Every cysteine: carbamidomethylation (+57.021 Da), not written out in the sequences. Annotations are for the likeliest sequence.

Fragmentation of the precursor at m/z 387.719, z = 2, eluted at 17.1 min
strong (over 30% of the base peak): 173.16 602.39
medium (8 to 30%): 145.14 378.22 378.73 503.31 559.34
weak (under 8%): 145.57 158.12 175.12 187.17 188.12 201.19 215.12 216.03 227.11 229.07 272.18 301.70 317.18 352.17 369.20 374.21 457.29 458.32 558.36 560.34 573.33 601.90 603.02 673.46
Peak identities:
503.31 → y4+
602.39 → y5+
301.70 → y5++
673.46 → y6+
173.16 → b2+
272.18 → b3+
145.14 → a2+
378.22 → parent-H2O++
First choice: TAVENIK, probable
Cleavages seen: 3 of 6 | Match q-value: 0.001

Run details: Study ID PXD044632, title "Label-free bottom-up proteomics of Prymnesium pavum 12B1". The specimen is from Prymnesium parvum. The peptides come from proteins digested with trypsin. The mass spectrometer used was Orbitrap Fusion, with CID as the fragmentation method. MS2 resolution: low (0.5 m/z tolerance).